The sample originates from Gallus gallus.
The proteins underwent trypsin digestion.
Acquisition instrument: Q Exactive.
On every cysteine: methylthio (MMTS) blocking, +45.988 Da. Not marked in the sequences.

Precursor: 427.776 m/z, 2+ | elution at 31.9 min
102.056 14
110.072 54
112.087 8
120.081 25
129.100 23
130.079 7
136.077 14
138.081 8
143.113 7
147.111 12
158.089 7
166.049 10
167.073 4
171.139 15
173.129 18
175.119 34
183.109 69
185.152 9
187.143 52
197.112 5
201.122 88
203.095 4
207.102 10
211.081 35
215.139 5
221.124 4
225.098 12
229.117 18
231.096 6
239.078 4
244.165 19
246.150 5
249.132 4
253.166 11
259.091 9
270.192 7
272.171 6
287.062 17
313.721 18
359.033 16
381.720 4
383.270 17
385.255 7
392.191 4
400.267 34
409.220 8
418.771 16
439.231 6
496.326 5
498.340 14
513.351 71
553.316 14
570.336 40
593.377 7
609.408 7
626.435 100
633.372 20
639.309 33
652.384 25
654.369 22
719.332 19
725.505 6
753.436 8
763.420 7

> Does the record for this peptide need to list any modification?
No, there is none to report.

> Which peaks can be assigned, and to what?
147.11 is y1, 244.17 is y2, 400.27 is y3, 513.35 is y4, 626.44 is y5, 313.72 is y5^2, 725.51 is y6, 229.12 is b2, 496.33 is y4-NH3, 609.41 is y5-NH3, 593.38 is b5-H2O, 102.06 is a1, 201.12 is a2, 418.77 is precursor-H2O^2, 112.09 is imm(R-NH3)

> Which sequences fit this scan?
EVLLRPK, very likely